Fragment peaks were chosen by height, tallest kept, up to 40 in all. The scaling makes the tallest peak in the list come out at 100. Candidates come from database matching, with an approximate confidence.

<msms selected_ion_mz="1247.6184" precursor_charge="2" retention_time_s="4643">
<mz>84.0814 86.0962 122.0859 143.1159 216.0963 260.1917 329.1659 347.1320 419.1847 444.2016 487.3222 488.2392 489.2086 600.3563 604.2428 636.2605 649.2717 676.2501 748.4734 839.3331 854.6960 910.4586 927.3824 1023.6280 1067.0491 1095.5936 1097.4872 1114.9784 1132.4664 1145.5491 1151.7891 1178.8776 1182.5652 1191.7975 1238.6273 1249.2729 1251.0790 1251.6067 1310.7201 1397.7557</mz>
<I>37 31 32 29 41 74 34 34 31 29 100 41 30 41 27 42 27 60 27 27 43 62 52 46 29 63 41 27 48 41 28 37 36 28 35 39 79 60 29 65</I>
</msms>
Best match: NTFSGEGYAGLSDTALYFIGGIIK
Confidence in the match: 0.90
PTMs: none | Formula: C115H172N26O36 | Mass error: -8.2 ppm | Bonds covered: 8 of 23 | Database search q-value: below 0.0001
Peak identities:
84.08  imm. K-NH3
86.10  imm. L/I
216.10  b2
260.19  y2
487.32  y5
489.21  b5-H2O
636.26  b6
676.25  b7-NH3
839.33  b8-NH3
927.38  b9
1023.63  y9
1097.49  b11
1238.63  precursor-H2O^2
1310.72  y12
1397.76  y13

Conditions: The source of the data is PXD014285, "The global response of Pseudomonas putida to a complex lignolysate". The sample is from Pseudomonas putida KT2440. Proteins were subjected to digestion with trypsin. Acquired on 6550 iFunnel Q-TOF LC/MS.